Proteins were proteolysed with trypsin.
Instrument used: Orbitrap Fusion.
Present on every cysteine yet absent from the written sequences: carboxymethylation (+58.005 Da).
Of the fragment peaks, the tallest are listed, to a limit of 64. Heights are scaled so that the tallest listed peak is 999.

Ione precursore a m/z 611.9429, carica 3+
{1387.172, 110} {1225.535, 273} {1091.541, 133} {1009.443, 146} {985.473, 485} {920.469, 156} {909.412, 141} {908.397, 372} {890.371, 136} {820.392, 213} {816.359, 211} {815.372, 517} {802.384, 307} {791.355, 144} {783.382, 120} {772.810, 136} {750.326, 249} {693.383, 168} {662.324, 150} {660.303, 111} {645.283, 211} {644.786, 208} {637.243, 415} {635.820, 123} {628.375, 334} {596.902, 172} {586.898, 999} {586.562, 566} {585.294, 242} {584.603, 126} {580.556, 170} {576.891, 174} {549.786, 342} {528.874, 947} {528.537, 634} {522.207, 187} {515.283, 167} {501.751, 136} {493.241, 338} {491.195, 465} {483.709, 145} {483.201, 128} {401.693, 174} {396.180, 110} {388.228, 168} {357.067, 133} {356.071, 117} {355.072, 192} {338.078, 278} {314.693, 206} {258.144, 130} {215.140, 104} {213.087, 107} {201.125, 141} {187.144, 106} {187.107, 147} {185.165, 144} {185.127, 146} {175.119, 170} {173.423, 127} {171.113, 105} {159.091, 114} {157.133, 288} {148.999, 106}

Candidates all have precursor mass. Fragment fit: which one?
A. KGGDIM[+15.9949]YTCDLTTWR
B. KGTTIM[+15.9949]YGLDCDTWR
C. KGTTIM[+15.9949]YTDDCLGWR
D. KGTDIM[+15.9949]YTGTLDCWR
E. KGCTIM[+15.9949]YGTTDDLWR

D, KGTDIM[+15.9949]YTGTLDCWR. Compare the matched b and y ions: 2 for A, 2 for B, 1 for C, 9 for D and 1 for E.

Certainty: 99%
Peak annotations: 637.24: y4, 908.40: y7, 750.33: y5, 522.21: y3, 175.12: y1, 515.28: b5, 662.32: b6, 1009.44: y8, 909.41: b8-NH3, 258.14: b5++, 159.09: Imm-W